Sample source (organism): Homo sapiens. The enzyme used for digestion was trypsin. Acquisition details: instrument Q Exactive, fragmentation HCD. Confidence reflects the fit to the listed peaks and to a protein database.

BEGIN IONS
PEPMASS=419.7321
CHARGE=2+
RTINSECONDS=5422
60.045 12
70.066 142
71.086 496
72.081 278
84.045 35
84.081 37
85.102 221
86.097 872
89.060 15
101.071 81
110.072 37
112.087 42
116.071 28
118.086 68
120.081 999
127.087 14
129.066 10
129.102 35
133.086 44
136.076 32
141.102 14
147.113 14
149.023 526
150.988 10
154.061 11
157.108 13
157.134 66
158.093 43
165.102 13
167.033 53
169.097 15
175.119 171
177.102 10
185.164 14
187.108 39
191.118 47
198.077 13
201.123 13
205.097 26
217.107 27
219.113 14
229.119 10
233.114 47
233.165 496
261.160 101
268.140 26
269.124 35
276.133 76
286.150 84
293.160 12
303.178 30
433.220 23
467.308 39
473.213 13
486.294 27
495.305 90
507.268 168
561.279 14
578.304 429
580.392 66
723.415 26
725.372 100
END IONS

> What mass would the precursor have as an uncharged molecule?
Multiplying (m/z − 1.00728) by 2 gives a neutral mass of 837.450 Da.

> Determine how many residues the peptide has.
Residues: 7.

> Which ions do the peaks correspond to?
175.119 = y1+; 303.178 = y2+; 507.268 = y4+; 578.304 = y5+; 725.372 = y6+; 261.160 = b2+; 157.108 = y1-H2O+; 158.093 = y1-NH3+; 286.150 = y2-NH3+; 433.220 = y3-NH3+; 561.279 = y5-NH3+; 233.165 = a2+; 129.066 = int. AG; 177.102 = int. GF-CO; 191.118 = int. FA-CO; 205.097 = int. GF; 219.113 = int. FA; 276.133 = int. FQ; 84.045 = immonium Q-NH3; 86.097 = immonium L/I; 101.071 = immonium Q; 112.087 = immonium R-NH3; 120.081 = immonium F

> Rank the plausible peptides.
LFAGFQR
Estimated probability: 98%
Lower-ranked matches: -

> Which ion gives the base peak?
Identity of m/z 120.081: immonium F - the immonium ion of phenylalanine.

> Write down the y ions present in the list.
y1, y2, y4, y5 and y6.